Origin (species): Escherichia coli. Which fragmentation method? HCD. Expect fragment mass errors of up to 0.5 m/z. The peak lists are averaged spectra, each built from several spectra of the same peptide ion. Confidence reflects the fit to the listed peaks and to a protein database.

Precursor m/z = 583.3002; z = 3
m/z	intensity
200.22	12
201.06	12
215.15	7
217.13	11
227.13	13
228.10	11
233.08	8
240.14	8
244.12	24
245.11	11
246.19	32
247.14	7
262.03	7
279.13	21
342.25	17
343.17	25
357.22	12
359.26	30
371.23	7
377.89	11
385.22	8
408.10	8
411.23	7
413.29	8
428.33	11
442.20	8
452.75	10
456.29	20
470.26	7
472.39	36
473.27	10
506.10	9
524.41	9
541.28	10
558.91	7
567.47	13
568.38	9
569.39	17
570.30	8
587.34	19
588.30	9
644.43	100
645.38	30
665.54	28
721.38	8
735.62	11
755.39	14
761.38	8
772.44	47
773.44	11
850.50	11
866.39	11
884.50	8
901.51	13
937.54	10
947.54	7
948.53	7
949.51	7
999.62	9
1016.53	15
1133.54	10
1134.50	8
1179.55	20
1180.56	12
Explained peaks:
- y2 +AR, 246.19
- y3 +I, 359.26
- y4 +L, 472.39
- y5 +D, 587.34
- y6 +G, 644.43
- y7 +Q, 772.44
- y8 +E, 901.51
- y9 +D, 1016.53
- y10 +Y, 1179.55
- y14++, 761.38
- b2 +IL, 227.13
- b3 +D, 342.25
- b4 +A, 413.29
- b5 +G, 470.26
- b6 +V, 569.39
- y7-NH3, 755.39
- y8-NH3, 884.50
- y4 iso1, 473.27
- b6 iso1, 570.30
- y5 iso1, 588.30
- y6 iso1, 645.38
- y7 iso1, 773.44
- y10 iso1, 1180.56
Sequence: ILDAGVYDEQGDLIAR
Assignment confidence: 0.99
Modified residues: none
Theoretical neutral mass: 1746.8788 Da
Share of listed intensity explained: 52%
Bonds covered: 13 of 15
Species: Escherichia coli
Order taken from the database: A15-R16